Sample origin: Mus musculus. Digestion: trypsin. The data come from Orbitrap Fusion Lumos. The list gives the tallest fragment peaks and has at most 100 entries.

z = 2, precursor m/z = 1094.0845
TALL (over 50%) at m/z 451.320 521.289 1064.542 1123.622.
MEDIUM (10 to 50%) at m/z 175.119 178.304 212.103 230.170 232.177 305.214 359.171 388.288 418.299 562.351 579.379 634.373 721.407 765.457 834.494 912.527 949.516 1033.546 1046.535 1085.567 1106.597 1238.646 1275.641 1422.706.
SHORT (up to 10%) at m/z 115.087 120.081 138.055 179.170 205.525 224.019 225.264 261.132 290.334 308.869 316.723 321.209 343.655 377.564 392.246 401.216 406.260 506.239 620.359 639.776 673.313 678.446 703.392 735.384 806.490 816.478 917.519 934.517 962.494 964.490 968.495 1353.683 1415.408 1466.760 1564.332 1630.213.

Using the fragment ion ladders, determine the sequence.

Precursor neutral mass is 2186.154 Da (m/z 1094.0845, charge state 2+).

y series, C-terminal residue first, counted from water plus a proton (19.018):
y1 451.320: +432.302 = K(+304.21)
y2 579.379: +128.059 = Q
y3 765.457: +186.078 = W
y4 912.527: +147.070 = F
y6 1123.622: +211.095 = a gap consistent with N + P
y7 1238.646: +115.024 = D
y8 1353.683: +115.037 = D
y9 1466.760: +113.077 = L/I
The whole peptide (MH+) lies 720.40 above the last y ion, matching residues left unassigned

b series read N-terminus first; origin at a proton (1.007):
b1 406.260: +405.253 = T with the terminal +304.21
b2 521.289: +115.029 = D
b3 634.373: +113.084 = L/I
b4 721.407: +87.034 = S
b5 834.494: +113.087 = L/I
b6 949.516: +115.022 = D
b7 1064.542: +115.026 = D
b9 1275.641: +211.099 = a gap consistent with N + P
b10 1422.706: +147.065 = F
Mass difference, last b ion to MH+ minus H2O: 746.45 = residues left unassigned

These steps get as far as [TMTpro]-TDLSLDD[gap 211.099]FWQK[TMTpro], leaving the gaps open. L stands for leucine or isoleucine, which have the same mass.

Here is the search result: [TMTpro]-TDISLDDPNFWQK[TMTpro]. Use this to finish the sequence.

Gap 211.099 -> PN (211.096)
Calculated mass 2186.150 Da; observed 2186.154 Da.

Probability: 0.99
Fragment annotation: 120.081 F immonium; 212.103 PN internal; 305.214 whole tag; 359.171 PNF internal; 406.260 b1; 451.320 y1; 521.289 b2; 562.351 y2-NH3; 579.379 y2; 634.373 b3; 673.313 PNFWQ internal; 703.392 b4-H2O; 721.407 b4; 765.457 y3; 806.490 a5; 816.478 b5-H2O; 834.494 b5; 912.527 y4; 949.516 b6; 1046.535 b7-H2O; 1064.542 b7; 1085.567 parent-NH3^2; 1106.597 y6-NH3; 1123.622 y6; 1238.646 y7; 1275.641 b9; 1353.683 y8; 1422.706 b10; 1466.760 y9